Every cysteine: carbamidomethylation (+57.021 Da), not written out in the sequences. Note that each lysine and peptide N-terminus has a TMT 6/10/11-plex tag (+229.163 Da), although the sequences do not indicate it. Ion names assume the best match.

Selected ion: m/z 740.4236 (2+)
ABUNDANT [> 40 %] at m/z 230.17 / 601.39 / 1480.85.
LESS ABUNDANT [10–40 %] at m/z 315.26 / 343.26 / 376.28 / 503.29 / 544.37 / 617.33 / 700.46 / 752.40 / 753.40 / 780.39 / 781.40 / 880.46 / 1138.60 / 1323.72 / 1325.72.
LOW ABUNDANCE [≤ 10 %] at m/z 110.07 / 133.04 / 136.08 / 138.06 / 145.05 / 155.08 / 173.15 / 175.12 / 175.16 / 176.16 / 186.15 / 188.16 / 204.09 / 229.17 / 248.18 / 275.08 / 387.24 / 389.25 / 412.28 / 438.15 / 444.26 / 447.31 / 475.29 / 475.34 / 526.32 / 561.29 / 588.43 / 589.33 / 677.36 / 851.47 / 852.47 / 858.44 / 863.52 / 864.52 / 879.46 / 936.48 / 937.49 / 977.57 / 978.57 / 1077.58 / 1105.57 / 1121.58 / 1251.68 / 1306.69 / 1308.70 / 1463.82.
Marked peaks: y1 376.28, y2 447.31, y3 544.37, y4 601.39, y5 700.46, y6 863.52, y7 977.57, b1 343.26, b2 503.29, b3 617.33, b4 780.39, b5 879.46, b6 936.48, a1 315.26, a2 475.29, a3 589.33, a4 752.40, a5 851.47, internal CNY 438.15, imm C(cam) 133.04, imm Y 136.08, tag ion 230.17
Best hit: ICNYVGPAK (prob. 99%)
Elemental formula: C61[13C]8H112N14[15N]2O17S; Monoisotopic mass: 1478.8321 Da; Error: +0.4 ppm; Share of listed intensity explained: 55%; Bonds covered: 8 of 8; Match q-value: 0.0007; Source protein: Nuclear factor NF-kappa-B p105 subunit (NFKB1, P19838); Protein positions: 86-94; Taxon: Homo sapiens; Residues whose order the peaks leave open: none

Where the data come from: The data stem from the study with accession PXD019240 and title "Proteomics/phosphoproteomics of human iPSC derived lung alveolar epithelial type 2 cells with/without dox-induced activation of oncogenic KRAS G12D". The sample under study is from Homo sapiens. Sample conditions: strain: iPSC line with NKX2-1 GFP and SFTPC tdTomato reporters; material: iPSC-derived alveolar epithelial type 2 cells; genotype: doxycycline-inducible KRAS G12D in AAVS1; extract: whole proteome; tmt mix: doxycycline vs vehicle. Cleaved with trypsin. Spectra were acquired on Q Exactive HF-X. Peaks come from MaxQuant's processed lists, in which most multiply charged fragments are given as 1+.